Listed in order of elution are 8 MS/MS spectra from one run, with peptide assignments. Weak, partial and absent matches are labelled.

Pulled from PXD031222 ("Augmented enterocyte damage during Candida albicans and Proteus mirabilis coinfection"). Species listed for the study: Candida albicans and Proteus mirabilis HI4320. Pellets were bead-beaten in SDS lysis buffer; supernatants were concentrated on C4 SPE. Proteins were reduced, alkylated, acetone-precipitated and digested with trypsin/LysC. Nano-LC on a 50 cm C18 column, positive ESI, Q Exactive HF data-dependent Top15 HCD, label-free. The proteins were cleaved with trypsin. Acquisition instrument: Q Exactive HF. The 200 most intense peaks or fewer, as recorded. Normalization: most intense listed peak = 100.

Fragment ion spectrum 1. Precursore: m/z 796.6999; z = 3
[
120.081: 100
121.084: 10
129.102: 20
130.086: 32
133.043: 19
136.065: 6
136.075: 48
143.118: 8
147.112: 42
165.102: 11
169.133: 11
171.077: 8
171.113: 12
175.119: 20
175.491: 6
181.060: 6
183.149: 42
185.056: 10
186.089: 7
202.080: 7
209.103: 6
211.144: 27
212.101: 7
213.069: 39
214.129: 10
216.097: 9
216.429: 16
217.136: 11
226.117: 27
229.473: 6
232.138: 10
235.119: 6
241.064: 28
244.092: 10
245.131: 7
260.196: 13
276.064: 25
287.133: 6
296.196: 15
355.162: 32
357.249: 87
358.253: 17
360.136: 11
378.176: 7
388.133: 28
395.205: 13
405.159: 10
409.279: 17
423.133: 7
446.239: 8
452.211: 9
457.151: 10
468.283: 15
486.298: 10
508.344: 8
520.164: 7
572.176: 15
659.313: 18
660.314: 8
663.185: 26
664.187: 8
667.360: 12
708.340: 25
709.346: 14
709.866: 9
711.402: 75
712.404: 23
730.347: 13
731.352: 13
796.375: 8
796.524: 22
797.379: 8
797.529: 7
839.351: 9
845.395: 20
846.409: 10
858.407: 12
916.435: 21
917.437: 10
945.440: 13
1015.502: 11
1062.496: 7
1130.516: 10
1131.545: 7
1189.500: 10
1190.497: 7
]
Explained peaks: y1 147.11 | y2 260.20 | y3 357.25 | y4 486.30 | y6 711.40 | y13^2+ 709.87 | b2 241.06 | b3 388.13 | b5 663.19 | b15^2+ 839.35 | y1-H2O 129.10 | y1-NH3 130.09 | y4-H2O 468.28 | a2 213.07 | a3 360.14 | internal VA-CO 143.12 | internal VA 171.11 | internal PI-CO 183.15 | internal AH 209.10 | internal PI 211.14 | internal PN 212.10 | internal GR 214.13 | internal PQ 226.12 | internal C(+57.02)D 276.06 | internal PQE 355.16 | internal PFC(+57.02) 405.16 | internal FC(+57.02)D 423.13 | internal PQEP 452.21 | imm F 120.08 | imm C(cam) 133.04 | imm F iso1 121.08 | y3 iso1 358.25 | b5 iso1 664.19 | y6 iso1 712.40
Candidate peptides:
1) C(+39.99)PFC(+57.02)DVAHGRPNAPDPQEPIK: 40%
2) another sequence or form: 60%
Precursor neutral mass: 2387.078 Da

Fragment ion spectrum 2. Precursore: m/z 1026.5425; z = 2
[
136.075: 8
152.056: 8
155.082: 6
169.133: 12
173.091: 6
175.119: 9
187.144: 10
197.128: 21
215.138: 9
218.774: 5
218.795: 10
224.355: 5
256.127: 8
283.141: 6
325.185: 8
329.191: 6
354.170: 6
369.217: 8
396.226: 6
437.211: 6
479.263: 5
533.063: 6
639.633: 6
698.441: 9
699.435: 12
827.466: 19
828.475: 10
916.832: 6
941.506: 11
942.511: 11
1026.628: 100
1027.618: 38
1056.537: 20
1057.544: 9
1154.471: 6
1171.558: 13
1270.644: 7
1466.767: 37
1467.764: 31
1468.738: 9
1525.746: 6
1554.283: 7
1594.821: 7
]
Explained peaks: y1 175.12 | y3 329.19 | y8 827.47 | y9 941.51 | y10 1056.54 | y11 1171.56 | y12 1270.64 | y14 1466.77 | y16 1594.82 | b2 215.14 | b2-H2O 197.13 | b4-H2O 369.22 | a2 187.14 | internal GP 155.08 | internal TA 173.09 | internal GAPV 325.19 | y8 iso1 828.48 | y9 iso1 942.51 | y10 iso1 1057.54 | y14 iso1 1467.76
Candidate peptides:
1) LTTAAGAPVVDN(+0.98)NNVITAGPR: 55%
2) LTTAAGAPVVDNN(+0.98)NVITAGPR: 40%
These differ only in where the modification sits.
Precursor neutral mass: 2051.070 Da

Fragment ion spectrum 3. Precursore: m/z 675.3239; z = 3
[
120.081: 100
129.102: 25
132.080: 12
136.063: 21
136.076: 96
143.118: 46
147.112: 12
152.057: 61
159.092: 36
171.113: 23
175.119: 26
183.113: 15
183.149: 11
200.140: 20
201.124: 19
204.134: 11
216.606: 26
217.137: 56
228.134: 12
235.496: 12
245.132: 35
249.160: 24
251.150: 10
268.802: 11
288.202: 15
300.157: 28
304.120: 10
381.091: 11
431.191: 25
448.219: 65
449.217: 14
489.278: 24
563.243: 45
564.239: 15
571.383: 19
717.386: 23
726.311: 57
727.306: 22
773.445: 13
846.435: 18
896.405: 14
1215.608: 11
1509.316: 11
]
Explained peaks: y1 175.12 | y4 448.22 | y5 563.24 | y6 726.31 | y8 896.41 | b2 171.11 | y4-NH3 431.19 | a2 143.12 | imm Y 136.08
Candidate peptides:
1) GLTSGLDNLAADGIYN(+0.98)GSER: 90%
Modifications: deamidation on N16 | Bonds covered: 6 of 19 | Precursor neutral mass: 2022.950 Da

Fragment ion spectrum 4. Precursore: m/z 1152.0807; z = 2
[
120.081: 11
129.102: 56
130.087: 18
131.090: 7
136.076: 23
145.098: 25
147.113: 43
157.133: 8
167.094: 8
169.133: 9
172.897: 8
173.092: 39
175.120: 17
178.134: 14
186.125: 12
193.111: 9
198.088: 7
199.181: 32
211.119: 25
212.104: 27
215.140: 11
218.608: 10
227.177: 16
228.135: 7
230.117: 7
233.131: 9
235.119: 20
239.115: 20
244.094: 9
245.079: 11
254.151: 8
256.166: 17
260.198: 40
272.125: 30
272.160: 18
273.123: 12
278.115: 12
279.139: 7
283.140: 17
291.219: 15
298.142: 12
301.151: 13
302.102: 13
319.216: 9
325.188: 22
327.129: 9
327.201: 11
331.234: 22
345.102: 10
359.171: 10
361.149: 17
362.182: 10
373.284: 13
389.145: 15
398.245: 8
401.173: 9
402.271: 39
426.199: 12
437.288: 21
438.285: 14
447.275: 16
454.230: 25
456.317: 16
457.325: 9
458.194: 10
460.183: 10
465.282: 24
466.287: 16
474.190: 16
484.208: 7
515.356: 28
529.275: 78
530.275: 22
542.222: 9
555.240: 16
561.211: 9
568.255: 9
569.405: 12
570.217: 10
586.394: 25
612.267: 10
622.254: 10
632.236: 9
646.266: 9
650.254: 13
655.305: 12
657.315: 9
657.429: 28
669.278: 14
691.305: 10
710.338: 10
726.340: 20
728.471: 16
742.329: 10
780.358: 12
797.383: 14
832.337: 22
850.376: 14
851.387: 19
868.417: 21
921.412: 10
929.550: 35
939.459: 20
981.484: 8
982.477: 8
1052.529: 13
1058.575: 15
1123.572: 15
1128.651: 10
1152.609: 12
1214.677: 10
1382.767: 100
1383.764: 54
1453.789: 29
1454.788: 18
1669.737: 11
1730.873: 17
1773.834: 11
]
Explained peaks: y1 147.11 | y2 260.20 | y3 331.23 | y4 402.27 | y5 515.36 | y6 586.39 | y7 657.43 | y8 728.47 | y10 929.55 | y11 1058.58 | y14 1382.77 | y15 1453.79 | b2 173.09 | b3 272.16 | y1-H2O 129.10 | y1-NH3 130.09 | b3-H2O 254.15 | b5-H2O 426.20 | b6-H2O 555.24 | b7-H2O 612.27 | b8-H2O 669.28 | b9-H2O 832.34 | a2 145.10 | internal AVG 228.14 | internal EGG 244.09 | internal AAL 256.17 | internal VGD 272.13 | internal GGY 278.12 | internal APN 283.14 | internal PNL 325.19 | internal AAAL 327.20 | internal PNLE 454.23 | internal PNLESN 655.31 | imm Y 136.08 | y14 iso1 1383.76 | y15 iso1 1454.79
Candidate peptides:
1) TAVGDEGGYAPNLESNAAALAAIK: 99%
Modifications: none | Bonds covered: 14 of 23 | Precursor neutral mass: 2302.147 Da

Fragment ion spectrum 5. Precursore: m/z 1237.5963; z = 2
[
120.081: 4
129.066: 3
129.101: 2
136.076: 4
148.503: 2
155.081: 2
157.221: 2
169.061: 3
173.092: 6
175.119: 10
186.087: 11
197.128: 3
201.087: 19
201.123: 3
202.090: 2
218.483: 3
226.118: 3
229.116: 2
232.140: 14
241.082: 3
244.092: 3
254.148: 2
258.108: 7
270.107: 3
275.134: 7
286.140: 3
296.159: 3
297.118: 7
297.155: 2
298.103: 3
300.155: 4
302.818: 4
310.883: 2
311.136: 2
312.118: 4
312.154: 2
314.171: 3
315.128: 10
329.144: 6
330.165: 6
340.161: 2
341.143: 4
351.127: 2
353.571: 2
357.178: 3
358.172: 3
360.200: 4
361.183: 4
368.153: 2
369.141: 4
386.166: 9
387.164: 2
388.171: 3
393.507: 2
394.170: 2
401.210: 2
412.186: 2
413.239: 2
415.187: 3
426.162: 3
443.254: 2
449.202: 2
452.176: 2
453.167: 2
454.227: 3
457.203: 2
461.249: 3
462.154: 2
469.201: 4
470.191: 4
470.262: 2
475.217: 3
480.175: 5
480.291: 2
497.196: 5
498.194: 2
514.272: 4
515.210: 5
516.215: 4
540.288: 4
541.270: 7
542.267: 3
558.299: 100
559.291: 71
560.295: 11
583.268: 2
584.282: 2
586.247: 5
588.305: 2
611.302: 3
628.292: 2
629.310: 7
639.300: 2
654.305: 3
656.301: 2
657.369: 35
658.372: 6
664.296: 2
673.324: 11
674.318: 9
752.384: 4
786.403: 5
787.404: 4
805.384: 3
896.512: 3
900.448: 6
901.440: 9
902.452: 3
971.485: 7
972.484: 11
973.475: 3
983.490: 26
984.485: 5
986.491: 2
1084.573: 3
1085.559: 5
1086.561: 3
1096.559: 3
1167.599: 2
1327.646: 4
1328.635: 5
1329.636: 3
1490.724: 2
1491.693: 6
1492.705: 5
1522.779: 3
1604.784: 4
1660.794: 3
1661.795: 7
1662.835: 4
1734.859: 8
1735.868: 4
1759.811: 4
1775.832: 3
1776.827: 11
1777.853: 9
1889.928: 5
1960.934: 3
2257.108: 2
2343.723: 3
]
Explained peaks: y1 175.12 | y2 232.14 | y3 360.20 | y4 461.25 | y5 558.30 | y6 673.32 | y7 786.40 | y8 901.44 | y9 972.48 | y10 1085.56 | y12 1328.64 | y13 1491.69 | y14 1604.78 | y15 1661.80 | y16 1775.83 | b2 201.09 | b3 258.11 | b4 386.17 | b5 515.21 | b6 586.25 | b10 983.49 | y5-H2O 540.29 | y5-NH3 541.27 | y6-NH3 656.30 | y18-H2O^2+ 971.49 | y21-NH3 2257.11 | b4-H2O 368.15 | b4-NH3 369.14 | b5-H2O 497.20 | a2 173.09 | a4 358.17 | internal GQ 186.09 | internal N(+0.98)I-CO 201.12 | internal N(+0.98)I 229.12 | internal NE 244.09 | internal EAL-H2O 296.16 | internal EGQ-H2O 297.12 | internal LAN(+0.98) 300.16 | internal QEA-H2O 311.14 | internal EAL 314.17 | internal EGQ 315.13 | internal QEA 329.14 | internal NEL 357.18 | internal LAN(+0.98)I 413.24 | imm Y 136.08 | b2 iso1 202.09 | b5 iso1 516.22 | y7 iso1 787.40 | b10 iso1 984.49 | y10 iso1 1086.56 | y12 iso1 1329.64 | y13 iso1 1492.71
Candidate peptides:
1) AEGQEALNGLYNELAN(+0.98)IDPTQGR: 60%
2) AEGQEALNGLYN(+0.98)ELANIDPTQGR: 35%
These differ only in where the modification sits.
Precursor neutral mass: 2473.178 Da

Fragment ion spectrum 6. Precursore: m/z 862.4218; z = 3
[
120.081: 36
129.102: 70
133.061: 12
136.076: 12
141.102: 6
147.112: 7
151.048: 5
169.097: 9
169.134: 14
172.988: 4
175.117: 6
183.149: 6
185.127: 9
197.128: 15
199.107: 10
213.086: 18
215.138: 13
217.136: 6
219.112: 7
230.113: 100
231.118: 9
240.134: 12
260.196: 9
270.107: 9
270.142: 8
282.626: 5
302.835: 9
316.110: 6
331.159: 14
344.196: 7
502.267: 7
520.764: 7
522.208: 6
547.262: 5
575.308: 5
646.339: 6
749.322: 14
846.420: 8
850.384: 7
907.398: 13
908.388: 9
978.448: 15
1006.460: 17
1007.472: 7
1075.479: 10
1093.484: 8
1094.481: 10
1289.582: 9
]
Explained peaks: y1 133.06 | y2 230.11 | y3 331.16 | b6 749.32 | b7 850.38 | b8 907.40 | b9 1006.46 | b10 1093.48 | y2-NH3 213.09 | b10-H2O 1075.48 | internal PV-CO 169.13 | internal AL 185.13 | internal PV 197.13 | internal TP 199.11 | internal IT 215.14 | internal FA 219.11 | internal PVF 344.20 | imm F 120.08 | imm Y 136.08 | y2 iso1 231.12 | b10 iso1 1094.48
Candidate peptides:
1) RFSENDTGVSPVFALGTEYAITPN: 90%
Modifications: none | Bonds covered: 8 of 23 | Precursor neutral mass: 2584.244 Da

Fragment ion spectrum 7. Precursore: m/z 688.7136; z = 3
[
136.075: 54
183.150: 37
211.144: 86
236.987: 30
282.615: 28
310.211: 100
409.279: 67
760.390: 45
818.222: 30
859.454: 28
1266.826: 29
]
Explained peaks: y7 760.39 | y8 859.45 | b2 211.14 | b3 310.21 | b4 409.28 | a2 183.15
Candidate peptides:
1) (+26.02)-LAVVIPTNEELVIAQDASR: 40%
2) another sequence or form: 60%
Precursor neutral mass: 2063.119 Da

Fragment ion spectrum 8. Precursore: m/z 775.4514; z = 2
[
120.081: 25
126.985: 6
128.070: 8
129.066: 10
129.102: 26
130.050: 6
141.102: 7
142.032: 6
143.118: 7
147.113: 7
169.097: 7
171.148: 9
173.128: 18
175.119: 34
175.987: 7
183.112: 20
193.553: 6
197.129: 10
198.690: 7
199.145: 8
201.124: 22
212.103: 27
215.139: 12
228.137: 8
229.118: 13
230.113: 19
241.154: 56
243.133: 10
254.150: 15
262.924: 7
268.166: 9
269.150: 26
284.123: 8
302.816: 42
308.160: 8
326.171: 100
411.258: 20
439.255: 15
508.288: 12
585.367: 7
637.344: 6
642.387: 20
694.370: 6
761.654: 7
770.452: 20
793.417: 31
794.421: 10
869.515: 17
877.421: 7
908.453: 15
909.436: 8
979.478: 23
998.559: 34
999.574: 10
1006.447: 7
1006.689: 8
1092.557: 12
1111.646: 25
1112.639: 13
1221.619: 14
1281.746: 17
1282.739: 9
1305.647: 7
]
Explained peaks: y1 175.12 | y5 585.37 | y6 642.39 | y7 770.45 | y8 869.52 | y9 998.56 | y10 1111.65 | y12 1281.75 | b2 269.15 | b3 326.17 | b4 439.26 | b3-H2O 308.16 | a1 128.07 | a2 241.15 | a4 411.26 | internal LS-CO 173.13 | internal LS-H2O 183.11 | internal LS 201.12 | internal IE-CO 215.14 | internal EV 229.12 | internal IE 243.13 | internal GPI 268.17 | y12 iso1 1282.74
Candidate peptides:
1) (+26.02)-ELGLIEVQGPILSR: 90%
Modifications: an acetaldehyde adduct on the N-terminus | Bonds covered: 9 of 13 | Precursor neutral mass: 1548.888 Da